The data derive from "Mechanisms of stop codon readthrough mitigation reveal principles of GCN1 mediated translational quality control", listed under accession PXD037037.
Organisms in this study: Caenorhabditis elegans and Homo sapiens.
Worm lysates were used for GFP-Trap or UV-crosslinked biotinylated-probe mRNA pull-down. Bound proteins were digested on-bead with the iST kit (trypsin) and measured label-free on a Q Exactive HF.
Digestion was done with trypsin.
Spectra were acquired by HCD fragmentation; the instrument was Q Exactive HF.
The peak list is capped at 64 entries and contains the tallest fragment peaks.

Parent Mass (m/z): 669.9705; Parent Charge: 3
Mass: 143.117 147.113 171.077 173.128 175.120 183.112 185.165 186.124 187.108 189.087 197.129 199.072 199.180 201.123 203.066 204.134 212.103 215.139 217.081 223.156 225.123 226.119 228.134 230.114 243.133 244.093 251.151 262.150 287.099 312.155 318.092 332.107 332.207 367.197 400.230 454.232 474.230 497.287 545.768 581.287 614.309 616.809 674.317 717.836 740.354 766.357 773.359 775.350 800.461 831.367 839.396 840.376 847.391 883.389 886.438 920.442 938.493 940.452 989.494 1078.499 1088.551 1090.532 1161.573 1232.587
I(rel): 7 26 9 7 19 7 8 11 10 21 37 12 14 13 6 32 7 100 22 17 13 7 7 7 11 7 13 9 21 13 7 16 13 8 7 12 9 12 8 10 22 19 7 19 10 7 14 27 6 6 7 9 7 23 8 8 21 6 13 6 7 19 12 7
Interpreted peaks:
y1: 147.113
y2: 204.134
y3: 367.197
y4: 454.232
y7: 886.438
y9: 1090.532
y9 2+: 545.768
y10: 1161.573
y10 2+: 581.287
y11: 1232.587
y11 2+: 616.809
y12 2+: 674.317
y13 2+: 717.836
y14 2+: 775.350
y16 2+: 883.389
b2: 243.133
y2-H2O: 186.124
y2-NH3: 187.108
y14-H2O 2+: 766.357
y15-NH3 2+: 831.367
b2-H2O: 225.123
b3-H2O: 312.155
a2: 215.139
int IS-CO: 173.128
int IS-H2O: 183.112
int SE-CO: 189.087
int SE-H2O: 199.072
int IS: 201.123
int DS: 203.066
int SE: 217.081
int DSD: 318.092
int SED: 332.107
Proposed peptide: EISEDSDAAGFRFESYGK [confident]
Modified residues: none | Formula: C87H126N22O33 | Theoretical neutral mass: 2006.8858 Da | Error: +1.9 ppm | Backbone bonds with an ion: 12 of 17 | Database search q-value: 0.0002 | Organism: Caenorhabditis elegans | Observed mass: 2006.890 Da | Order not shown by the fragments: E1-I2, S3-E4, G10-F11, R12-E14